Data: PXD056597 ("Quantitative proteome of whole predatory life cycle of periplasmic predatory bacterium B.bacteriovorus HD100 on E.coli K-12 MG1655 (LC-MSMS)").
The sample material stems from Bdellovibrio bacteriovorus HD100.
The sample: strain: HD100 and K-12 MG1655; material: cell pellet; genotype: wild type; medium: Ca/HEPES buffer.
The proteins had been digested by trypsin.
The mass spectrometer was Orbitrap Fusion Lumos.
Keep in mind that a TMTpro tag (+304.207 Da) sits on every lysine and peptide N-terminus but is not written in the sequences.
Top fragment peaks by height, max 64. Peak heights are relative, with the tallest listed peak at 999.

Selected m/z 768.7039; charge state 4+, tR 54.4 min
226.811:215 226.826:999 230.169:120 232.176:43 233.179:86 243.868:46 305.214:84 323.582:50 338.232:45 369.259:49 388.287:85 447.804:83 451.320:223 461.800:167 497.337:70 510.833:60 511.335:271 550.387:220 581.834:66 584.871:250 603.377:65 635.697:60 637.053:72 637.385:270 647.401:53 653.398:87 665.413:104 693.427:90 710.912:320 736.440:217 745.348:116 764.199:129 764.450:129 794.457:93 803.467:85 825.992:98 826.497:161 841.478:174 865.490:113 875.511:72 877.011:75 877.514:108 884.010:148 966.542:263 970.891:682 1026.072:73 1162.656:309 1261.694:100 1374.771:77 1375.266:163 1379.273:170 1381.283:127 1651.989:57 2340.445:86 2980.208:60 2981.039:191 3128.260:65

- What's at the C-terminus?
  Lysine, i.e. K.

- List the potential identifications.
  1. KNAVFHDGKPVTAEDVK	0.99

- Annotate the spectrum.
  y1 = 451.320, y2 = 550.387, y3 = 665.413, y4 = 794.457, y5 = 865.490, y6 = 966.542, y8 = 1162.656, y8^2+ = 581.834, y10 = 1651.989, y10^2+ = 826.497, y11^2+ = 884.010, y13^2+ = 1026.072, b1^2+ = 369.259, b3^2+ = 461.800, b4^2+ = 511.335, b5^2+ = 584.871, b6^2+ = 653.398, b7^2+ = 710.912, b9^3+ = 637.385, b12^3+ = 736.440, b15^3+ = 841.478, y3-H2O = 647.401, precursor-H2O^4+ = 764.199, precursor-NH3^4+ = 764.450, tag ion = 305.214

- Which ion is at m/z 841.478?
  The peak at m/z 841.478 is b15^3+: the first 15 residues (KNAVFHDGKPVTAED), charge 3+.

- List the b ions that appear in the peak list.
  b1, b3, b4, b5, b6, b7, b9, b12 and b15.